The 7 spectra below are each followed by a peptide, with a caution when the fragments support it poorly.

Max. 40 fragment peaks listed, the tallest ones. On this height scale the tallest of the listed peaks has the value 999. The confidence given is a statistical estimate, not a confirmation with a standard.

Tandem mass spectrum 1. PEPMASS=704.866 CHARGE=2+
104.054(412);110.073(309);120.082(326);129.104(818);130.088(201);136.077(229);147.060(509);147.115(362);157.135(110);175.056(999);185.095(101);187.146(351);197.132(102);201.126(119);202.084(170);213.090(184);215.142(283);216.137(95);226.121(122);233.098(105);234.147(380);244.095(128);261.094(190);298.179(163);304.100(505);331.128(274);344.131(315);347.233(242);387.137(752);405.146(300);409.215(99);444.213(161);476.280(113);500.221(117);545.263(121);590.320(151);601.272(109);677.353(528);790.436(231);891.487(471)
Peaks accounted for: 104.054 M immonium; 129.104 y1-H2O; 130.088 y1-NH3; 147.115 y1; 216.137 y2-H2O; 234.147 y2; 331.128 internal-SNE; 347.233 y3; 444.213 internal-ISNE; 476.280 y4; 590.320 y5; 677.353 y6; 790.436 y7; 891.487 y8
Proposed peptides:
1. (ac)-METLTISNELSK selected as M+1 - 99%
Formula: C59H102N14O23S

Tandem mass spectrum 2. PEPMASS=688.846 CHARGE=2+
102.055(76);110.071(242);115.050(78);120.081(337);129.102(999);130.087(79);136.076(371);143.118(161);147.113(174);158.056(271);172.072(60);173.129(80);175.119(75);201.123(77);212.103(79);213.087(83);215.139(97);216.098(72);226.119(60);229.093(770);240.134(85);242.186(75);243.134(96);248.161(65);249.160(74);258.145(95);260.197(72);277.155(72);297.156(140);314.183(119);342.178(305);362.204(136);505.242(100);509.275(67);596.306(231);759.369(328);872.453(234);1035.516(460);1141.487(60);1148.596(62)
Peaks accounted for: 120.081 F immonium; 129.102 y1-H2O; 130.087 y1-NH3; 136.076 Y immonium; 147.113 y1; 216.098 internal-NT; 248.161 y2; 249.160 internal-IY-CO; 277.155 internal-IY; 362.204 y3; 509.275 y4; 596.306 y5; 759.369 y6; 872.453 y7; 1035.516 y8; 1148.596 y9
Proposed peptides:
1. (ac)-N(deam)AIYLYSFNTK - 90%
Formula: C65H93N13O20

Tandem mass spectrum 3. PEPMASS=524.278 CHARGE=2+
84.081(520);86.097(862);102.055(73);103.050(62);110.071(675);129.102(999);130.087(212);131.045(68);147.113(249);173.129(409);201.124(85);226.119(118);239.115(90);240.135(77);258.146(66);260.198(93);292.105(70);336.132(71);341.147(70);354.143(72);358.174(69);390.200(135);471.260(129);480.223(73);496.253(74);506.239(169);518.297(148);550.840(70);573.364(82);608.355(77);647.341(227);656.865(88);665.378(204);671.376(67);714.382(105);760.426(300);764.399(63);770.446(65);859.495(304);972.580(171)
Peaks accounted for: -
Proposed peptides: no confident match

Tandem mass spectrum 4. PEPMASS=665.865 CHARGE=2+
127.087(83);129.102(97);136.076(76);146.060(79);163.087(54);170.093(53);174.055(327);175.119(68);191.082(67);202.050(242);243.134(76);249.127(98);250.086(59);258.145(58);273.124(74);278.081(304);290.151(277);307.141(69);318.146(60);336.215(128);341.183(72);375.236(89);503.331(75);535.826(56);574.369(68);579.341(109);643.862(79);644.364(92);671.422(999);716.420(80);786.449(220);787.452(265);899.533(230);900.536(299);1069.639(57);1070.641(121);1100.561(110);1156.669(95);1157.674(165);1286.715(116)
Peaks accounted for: 175.119 y1; 258.145 internal-SGI; 336.215 y6²⁺; 375.236 y3; 503.331 y4; 574.369 y5; 671.422 y6; 786.449 y7; 787.452 y7+i; 899.533 y8; 900.536 y8+i; 1069.639 y10; 1070.641 y10+i; 1156.669 y11; 1157.674 y11+i
Proposed peptides:
1. (ac)-ESGIIDPAKVTR selected as M+3 - 90%
Formula: C57H98N16O20

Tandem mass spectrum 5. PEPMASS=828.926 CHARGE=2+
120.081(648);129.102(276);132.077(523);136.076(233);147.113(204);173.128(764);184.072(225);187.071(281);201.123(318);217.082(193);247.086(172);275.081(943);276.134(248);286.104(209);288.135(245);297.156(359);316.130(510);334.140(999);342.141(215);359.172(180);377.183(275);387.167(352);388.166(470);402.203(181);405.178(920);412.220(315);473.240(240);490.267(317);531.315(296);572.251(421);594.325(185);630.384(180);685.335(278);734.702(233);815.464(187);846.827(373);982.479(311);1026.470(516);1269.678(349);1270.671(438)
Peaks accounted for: -
Proposed peptides: none found

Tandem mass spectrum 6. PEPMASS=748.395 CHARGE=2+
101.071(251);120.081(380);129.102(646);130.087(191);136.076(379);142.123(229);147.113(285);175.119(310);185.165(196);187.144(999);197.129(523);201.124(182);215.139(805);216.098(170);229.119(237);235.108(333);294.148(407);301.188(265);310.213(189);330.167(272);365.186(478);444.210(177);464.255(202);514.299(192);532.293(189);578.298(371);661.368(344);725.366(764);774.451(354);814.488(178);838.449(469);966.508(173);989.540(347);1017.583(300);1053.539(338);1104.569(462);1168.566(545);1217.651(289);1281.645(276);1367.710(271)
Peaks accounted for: 101.071 Q immonium; 120.081 F immonium; 129.102 y1-H2O; 130.087 y1-NH3; 147.113 y1; 187.144 a2; 197.129 b2-H2O; 201.124 internal-LD-CO; 215.139 b2; 216.098 internal-SQ; 229.119 internal-LD; 294.148 y2; 301.188 y3-CH4SO; 310.213 b3-H2O; 330.167 internal-TLD; 365.186 y3; 444.210 internal-LDSQ; 464.255 y4; 514.299 y5-CH4SO; 578.298 y5; 661.368 y6-CH4SO; 725.366 y6; 774.451 y7-CH4SO; 838.449 y7; 966.508 y8; 989.540 y9-CH4SO; 1053.539 y9; 1104.569 y10-CH4SO; 1168.566 y10; 1217.651 y11-CH4SO; 1281.645 y11
Proposed peptides:
1. ITLDSQLFNVAM(ox)K - 99%
Formula: C66H110N16O21S

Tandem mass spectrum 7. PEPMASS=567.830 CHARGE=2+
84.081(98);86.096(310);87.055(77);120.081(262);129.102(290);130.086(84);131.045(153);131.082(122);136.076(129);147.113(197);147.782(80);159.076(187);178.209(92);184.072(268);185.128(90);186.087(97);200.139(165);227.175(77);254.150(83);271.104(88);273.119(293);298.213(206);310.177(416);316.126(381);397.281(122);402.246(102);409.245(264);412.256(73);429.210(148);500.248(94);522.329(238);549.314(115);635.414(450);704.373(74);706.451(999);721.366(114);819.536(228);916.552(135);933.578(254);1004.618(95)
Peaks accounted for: 84.081 K-NH3 immonium; 86.096 L/I immonium; 129.102 y1-H2O; 130.086 y1-NH3; 136.076 Y immonium; 147.113 y1; 185.128 internal-IA; 227.175 internal-LL; 298.213 internal-IAL; 310.177 y2; 397.281 internal-ALLV; 409.245 y3; 522.329 y4; 635.414 y5; 706.451 y6; 819.536 y7
Proposed peptides:
1. (ac)-SAN(deam)IALLVYK - 60%
2. (ac)-SANIALLVYK selected as M+1 - 30%
Deamidation and a 13C precursor both add about 1 Da.

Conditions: The material is from Borreliella burgdorferi.